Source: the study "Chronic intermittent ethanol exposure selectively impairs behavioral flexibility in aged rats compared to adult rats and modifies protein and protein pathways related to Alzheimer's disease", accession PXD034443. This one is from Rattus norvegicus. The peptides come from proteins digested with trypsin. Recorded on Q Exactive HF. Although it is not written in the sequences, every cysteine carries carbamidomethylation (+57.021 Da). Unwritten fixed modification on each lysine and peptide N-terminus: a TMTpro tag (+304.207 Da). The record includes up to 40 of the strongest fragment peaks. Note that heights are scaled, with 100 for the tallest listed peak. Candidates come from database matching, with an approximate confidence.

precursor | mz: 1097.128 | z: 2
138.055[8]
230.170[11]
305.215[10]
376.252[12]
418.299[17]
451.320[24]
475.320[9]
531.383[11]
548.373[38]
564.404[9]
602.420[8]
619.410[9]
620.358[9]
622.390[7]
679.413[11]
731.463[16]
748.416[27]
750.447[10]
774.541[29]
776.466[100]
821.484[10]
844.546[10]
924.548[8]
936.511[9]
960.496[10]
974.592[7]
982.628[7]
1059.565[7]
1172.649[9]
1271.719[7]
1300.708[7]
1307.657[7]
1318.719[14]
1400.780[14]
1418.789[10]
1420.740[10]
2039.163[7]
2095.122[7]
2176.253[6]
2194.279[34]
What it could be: {"IIAELESGGGSVPPMK": "95%"}
Chemical formula: C85[13C]14H167N19[15N]4O29S
Protein's organism: Rattus norvegicus
Measured neutral mass: 2192.241 Da
Order not fixed by the main ion series: E6-S11, P14-M15
Annotated peaks:
m/z 451.320: y1
m/z 679.413: y3
m/z 776.466: y4
m/z 418.299: b1
m/z 531.383: b2
m/z 602.420: b3
m/z 731.463: b4
m/z 844.546: b5
m/z 1318.719: b11
m/z 1300.708: b11-H2O
m/z 305.215: cleaved tag